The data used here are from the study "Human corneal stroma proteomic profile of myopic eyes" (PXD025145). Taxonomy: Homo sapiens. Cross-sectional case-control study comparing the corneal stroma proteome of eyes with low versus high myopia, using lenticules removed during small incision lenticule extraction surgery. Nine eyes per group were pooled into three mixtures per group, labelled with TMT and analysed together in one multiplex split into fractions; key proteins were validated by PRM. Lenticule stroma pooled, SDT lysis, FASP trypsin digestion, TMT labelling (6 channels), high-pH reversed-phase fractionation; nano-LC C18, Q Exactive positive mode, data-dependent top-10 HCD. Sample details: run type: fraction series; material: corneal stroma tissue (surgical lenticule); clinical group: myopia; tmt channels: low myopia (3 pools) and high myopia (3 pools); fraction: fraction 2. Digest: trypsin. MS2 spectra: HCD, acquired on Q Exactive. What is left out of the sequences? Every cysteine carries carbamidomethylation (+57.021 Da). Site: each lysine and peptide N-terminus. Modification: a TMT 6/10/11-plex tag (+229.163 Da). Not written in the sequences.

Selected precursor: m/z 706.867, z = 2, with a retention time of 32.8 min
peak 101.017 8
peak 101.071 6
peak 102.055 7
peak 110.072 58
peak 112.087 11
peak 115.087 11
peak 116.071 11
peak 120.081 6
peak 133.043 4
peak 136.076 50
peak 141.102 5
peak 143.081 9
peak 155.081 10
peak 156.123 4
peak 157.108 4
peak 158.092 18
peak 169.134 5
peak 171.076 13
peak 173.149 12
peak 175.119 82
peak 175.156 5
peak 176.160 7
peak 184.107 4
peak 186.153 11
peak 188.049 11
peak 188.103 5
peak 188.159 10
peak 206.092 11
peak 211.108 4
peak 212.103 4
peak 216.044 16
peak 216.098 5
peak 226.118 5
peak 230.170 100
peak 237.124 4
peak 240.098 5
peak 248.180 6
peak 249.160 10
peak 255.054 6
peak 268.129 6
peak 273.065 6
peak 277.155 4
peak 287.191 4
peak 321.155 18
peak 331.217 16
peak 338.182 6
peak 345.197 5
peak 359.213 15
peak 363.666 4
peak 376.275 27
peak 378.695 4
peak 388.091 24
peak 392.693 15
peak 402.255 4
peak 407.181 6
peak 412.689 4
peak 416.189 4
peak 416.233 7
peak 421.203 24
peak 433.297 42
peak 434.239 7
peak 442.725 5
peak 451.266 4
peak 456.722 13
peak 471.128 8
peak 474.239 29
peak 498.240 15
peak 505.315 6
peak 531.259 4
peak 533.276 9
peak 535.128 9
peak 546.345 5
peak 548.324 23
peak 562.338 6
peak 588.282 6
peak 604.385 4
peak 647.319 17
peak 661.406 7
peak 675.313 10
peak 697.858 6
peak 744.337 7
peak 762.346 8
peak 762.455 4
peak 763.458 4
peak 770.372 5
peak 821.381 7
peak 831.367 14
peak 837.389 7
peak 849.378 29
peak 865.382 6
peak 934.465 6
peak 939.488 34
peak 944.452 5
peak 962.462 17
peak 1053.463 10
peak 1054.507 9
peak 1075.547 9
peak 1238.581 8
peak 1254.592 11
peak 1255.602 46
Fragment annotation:
imm E 102.055
imm R-17 112.087
imm Y 136.076
y1-18 157.108
y1-17 158.092
y1 175.119
tag ion 230.170
y2-17 321.155
a1 331.217
y2 338.182
b1 359.213
y3-17 434.239
y3 451.266
b2 474.239
b3 531.259
b4 588.282
a5 647.319
b5 675.313
precursor-18^2+ 697.858
b6-18 744.337
b6 762.346
a7 821.381
b7-18 831.367
b7 849.378
a8 934.465
y9 939.488
b8-18 944.452
b8 962.462
y10 1054.507
b9 1075.547
Suggested sequence: EN[+0.9840]GGSSSILYR [0.99]
Calculated monoisotopic mass: 1411.7146 Da
Backbone bonds with an ion: 10 of 10
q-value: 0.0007
Source protein: Beta-2-syntrophin (SNTB2, Q13425)
Protein's organism: Homo sapiens
Order not fixed by the main ion series: none